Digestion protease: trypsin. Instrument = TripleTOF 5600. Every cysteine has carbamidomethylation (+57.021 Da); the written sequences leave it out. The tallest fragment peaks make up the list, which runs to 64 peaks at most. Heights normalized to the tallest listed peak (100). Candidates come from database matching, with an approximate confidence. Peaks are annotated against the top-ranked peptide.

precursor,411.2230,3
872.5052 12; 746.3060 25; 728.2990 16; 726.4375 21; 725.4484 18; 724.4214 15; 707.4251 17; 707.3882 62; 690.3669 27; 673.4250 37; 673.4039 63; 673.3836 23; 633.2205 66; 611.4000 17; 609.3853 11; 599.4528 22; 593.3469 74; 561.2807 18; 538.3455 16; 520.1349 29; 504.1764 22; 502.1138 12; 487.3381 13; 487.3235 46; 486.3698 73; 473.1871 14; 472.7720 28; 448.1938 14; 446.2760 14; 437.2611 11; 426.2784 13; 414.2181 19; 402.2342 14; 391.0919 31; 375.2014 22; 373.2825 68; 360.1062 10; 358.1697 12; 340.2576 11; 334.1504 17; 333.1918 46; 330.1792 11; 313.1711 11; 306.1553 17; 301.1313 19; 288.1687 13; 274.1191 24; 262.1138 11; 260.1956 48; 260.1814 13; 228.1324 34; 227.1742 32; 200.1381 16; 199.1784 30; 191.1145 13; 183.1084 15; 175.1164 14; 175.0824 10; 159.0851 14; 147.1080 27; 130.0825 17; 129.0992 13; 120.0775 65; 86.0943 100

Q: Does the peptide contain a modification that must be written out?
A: Nope.

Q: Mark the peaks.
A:
  86.0943 immonium L/I
  260.1956 y2
  274.1191 b2
  360.1062 int DDE
  373.2825 y3
  391.0919 int CDD
  473.1871 int DDEL
  486.3698 y4
  504.1764 b4
  520.1349 int CDDE
  599.4528 y5
  633.2205 b5
  728.2990 b6-18
  746.3060 b6

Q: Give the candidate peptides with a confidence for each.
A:
- ICDDELILIK	99%